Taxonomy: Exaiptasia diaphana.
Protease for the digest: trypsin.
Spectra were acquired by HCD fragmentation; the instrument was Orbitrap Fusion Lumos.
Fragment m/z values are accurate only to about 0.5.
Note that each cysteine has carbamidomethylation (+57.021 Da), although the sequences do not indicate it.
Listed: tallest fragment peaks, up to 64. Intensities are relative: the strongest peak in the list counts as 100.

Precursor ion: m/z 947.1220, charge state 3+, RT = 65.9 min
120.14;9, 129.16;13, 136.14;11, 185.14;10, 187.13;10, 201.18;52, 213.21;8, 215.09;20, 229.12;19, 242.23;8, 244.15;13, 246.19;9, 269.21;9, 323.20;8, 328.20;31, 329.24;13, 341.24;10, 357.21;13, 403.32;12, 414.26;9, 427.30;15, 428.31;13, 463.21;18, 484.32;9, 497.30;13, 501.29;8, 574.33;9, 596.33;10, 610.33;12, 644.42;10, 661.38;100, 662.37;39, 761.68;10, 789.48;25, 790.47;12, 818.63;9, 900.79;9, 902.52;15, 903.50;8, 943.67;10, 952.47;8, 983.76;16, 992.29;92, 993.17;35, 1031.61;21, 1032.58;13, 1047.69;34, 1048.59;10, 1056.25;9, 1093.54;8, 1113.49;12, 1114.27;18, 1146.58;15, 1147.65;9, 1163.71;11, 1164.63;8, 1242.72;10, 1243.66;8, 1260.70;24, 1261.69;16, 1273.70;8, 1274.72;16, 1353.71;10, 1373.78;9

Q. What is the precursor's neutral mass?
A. 2838.344 Da, calculated as (m/z − 1.00728) × 3.

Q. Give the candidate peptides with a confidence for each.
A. DLQGTVDQPSYDFINDELKPFNQR
Match confidence: 0.99
Also possible: none found

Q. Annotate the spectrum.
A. 120.14 (imm(F)), 136.14 (imm(Y)), 201.18 (a2+), 229.12 (b2+), 357.21 (b3+), 414.26 (b4+), 497.30 (b5-H2O+), 596.33 (b6-H2O+), 661.38 (y5+), 662.37 (y5+ 13C), 789.48 (y6+), 818.63 (y13++), 902.52 (y7+), 903.50 (y7+ 13C), 943.67 (y15++), 992.29 (y16++), 1031.61 (y8+), 1032.58 (y8+ 13C), 1056.25 (y17++), 1113.49 (y18++), 1146.58 (y9+), 1147.65 (y9+ 13C), 1260.70 (y10+), 1261.69 (y10+ 13C), 1353.71 (y23-H2O++), 1373.78 (y11+)

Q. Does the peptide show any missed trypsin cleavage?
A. No missed sites.

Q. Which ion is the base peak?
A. The peak at m/z 661.38 is assigned to y5+, which represents the last 5 residues (PFNQR), charge 1+.